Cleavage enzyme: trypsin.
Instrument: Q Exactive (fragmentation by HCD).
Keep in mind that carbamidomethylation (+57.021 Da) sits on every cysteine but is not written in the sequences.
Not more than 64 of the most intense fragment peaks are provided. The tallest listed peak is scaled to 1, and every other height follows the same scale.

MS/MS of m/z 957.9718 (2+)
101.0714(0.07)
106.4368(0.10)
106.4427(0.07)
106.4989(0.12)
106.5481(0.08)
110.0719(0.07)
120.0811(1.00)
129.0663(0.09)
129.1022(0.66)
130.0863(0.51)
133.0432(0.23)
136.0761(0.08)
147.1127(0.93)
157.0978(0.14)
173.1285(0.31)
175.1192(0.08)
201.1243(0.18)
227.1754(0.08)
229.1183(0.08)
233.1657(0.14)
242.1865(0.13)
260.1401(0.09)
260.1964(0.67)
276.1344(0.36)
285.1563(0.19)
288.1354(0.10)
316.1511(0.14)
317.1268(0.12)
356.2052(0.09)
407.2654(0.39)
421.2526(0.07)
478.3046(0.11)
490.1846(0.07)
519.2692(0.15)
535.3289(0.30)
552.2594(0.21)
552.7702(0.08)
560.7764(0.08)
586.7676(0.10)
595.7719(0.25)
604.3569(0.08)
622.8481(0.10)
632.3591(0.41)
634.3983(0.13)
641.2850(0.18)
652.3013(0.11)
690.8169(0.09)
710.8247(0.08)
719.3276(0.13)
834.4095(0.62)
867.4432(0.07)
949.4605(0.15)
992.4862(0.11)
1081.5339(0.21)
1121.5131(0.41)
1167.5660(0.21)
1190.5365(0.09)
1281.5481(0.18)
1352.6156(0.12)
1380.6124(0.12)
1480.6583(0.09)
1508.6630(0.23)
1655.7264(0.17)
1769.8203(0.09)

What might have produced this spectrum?
1) RAQYISDGTECVGAFLK | 99%

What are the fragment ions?
| m/z | ion |
|---|---|
| 101.0714 | Imm-Q |
| 120.0811 | Imm-F |
| 129.0663 | GA internal |
| 129.1022 | y1-H2O |
| 130.0863 | y1-NH3 |
| 133.0432 | Imm-C(cam) |
| 136.0761 | Imm-Y |
| 147.1127 | y1 |
| 157.0978 | VG internal |
| 173.1285 | IS-CO internal |
| 201.1243 | IS internal |
| 242.1865 | y2-H2O |
| 260.1964 | y2 |
| 276.1344 | GAF internal |
| 316.1511 | ISD internal |
| 317.1268 | CVG internal |
| 356.2052 | b3 |
| 407.2654 | y3 |
| 478.3046 | y4 |
| 519.2692 | b4 |
| 535.3289 | y5 |
| 552.2594 | b10-H2O^2 |
| 604.3569 | a5 |
| 632.3591 | b5 |
| 634.3983 | y6 |
| 641.2850 | b11^2 |
| 690.8169 | b12^2 |
| 710.8247 | b13-NH3^2 |
| 719.3276 | b13^2 |
| 834.4095 | b7 |
| 949.4605 | precursor-NH3^2 |
| 992.4862 | b9 |
| 1081.5339 | y10 |
| 1121.5131 | b10 |
| 1281.5481 | b11 |
| 1380.6124 | b12 |
| 1508.6630 | b14 |
| 1655.7264 | b15 |

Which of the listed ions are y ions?
y1, y2, y3, y4, y5, y6 and y10.

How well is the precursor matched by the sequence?
Error in ppm: -0.8 (calculated m/z 957.9726).

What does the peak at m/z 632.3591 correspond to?
m/z: 632.3591 | Ion: b5 | Description: the first 5 residues (RAQYI), charge 1+